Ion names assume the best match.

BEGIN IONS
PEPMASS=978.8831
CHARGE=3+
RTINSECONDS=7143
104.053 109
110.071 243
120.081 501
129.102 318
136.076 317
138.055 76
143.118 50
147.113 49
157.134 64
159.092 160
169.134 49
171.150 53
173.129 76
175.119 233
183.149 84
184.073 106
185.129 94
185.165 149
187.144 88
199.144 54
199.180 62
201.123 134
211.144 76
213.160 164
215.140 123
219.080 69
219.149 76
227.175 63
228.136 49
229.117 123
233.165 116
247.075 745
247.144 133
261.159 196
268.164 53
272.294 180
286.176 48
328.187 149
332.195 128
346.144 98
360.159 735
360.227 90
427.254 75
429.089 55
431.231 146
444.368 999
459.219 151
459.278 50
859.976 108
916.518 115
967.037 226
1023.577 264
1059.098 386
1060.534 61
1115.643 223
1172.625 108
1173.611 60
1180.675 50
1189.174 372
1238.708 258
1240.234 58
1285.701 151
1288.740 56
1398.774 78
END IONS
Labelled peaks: 175.12 [y1], 859.98 [y15^2], 916.52 [y16^2], 967.04 [y17^2], 1023.58 [y18^2], 1059.10 [y19^2], 1115.64 [y20^2], 1189.17 [y21^2], 1238.71 [y22^2], 247.08 [b2], 360.16 [b3], 1172.63 [y10-NH3], 1398.77 [y12-NH3], 219.08 [a2], 157.13 [internal LA-CO], 171.15 [internal VV-CO], 173.13 [internal LS-CO], 185.13 [internal LA], 185.17 [internal LV-CO], 187.14 [internal LT-CO], 199.14 [internal VV], 199.18 [internal LI-CO], 201.12 [internal LS], 213.16 [internal LV], 215.14 [internal LT], 219.15 [internal VF-CO], 227.18 [internal LI], 229.12 [internal DL], 233.17 [internal FL-CO], 247.14 [internal VF], 261.16 [internal FL], 268.16 [internal ALT-H2O], 286.18 [internal ALT], 328.19 [internal DLV], 332.20 [internal FLA], 360.23 [internal VFL], 427.25 [internal DLVV], 104.05 [imm. M], 120.08 [imm. F], 159.09 [imm. W]
Sequence: MDLVVFLALTLSCLILLSLWRQSSGR [probable]
PTMs: none
Formula: C134H224N34O35S2
Monoisotopic mass: 2933.6235 Da
Mass error: +1.4 ppm
Matched intensity: 66%
Protein: Cytochrome P450 2C29 (Cyp2c29, Q64458)
Residues: 1-26
Residues whose order the peaks leave open: M1-D2, S12-G25

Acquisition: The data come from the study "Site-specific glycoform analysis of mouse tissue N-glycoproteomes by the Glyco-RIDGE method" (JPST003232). Species sampled: Mus musculus. The study maps site-specific N-glycoforms across six mouse tissues (kidney, liver, pancreas, spleen, stomach, testis) to compare glycan heterogeneity between tissues. It uses an MS1-based glycopeptide detection method (Glyco-RIDGE). Glycopeptides were desialylated and some were fractionated on reversed-phase (ODS) before LC-MS. Conditions of this sample: material: liver. Peptides were produced with trypsin as the protease. MS instrument: LTQ Orbitrap Velos.